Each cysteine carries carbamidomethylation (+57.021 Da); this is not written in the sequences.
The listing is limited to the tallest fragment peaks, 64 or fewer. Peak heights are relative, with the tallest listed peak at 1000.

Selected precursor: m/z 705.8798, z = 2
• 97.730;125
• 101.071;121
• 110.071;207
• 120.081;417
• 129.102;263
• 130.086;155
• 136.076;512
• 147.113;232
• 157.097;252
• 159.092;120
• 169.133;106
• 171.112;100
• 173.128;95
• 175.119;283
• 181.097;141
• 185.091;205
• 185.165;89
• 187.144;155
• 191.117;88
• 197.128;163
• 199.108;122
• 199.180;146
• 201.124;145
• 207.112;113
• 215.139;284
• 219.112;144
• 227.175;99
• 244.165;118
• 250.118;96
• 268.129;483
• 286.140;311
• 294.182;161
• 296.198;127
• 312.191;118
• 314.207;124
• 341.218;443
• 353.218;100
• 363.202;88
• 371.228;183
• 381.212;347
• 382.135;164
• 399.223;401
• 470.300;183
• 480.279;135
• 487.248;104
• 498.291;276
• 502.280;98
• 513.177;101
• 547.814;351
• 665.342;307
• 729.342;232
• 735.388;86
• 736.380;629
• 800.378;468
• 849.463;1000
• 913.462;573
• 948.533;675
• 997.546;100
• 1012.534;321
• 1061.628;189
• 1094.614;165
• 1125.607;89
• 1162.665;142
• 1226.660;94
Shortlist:
  SPTLVIAYLM[+15.9949]MR, weak
  SPTLVIAYLMM[+15.9949]R, weak
Same sequence; the site is what is uncertain.
From protein: Dual specificity protein phosphatase 3 (Dusp3, Q9D7X3) | Taxon: Mus musculus | Neutral mass: 1409.745 Da
Peak identities (best match): [(175.119, "y1"), (729.342, "y5"), (800.378, "y6"), (913.462, "y7"), (1012.534, "y8"), (1125.607, "y9"), (1226.660, "y10"), (185.091, "b2"), (286.140, "b3"), (399.223, "b4"), (498.291, "b5"), (502.280, "y4-64"), (665.342, "y5-64"), (736.380, "y6-64"), (849.463, "y7-64"), (948.533, "y8-64"), (1162.665, "y10-64"), (268.129, "b3-18"), (381.212, "b4-18"), (480.279, "b5-18"), (157.097, "a2"), (371.228, "a4"), (470.300, "a5"), (294.182, "internal PTL-18"), (296.198, "internal TLV-18"), (312.191, "internal PTL"), (314.207, "internal TLV"), (136.076, "Y immonium")]

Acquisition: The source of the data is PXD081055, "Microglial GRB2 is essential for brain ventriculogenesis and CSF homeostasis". The specimen is from Mus musculus. The protease here was trypsin. Instrument: Q Exactive Plus (fragmentation by HCD).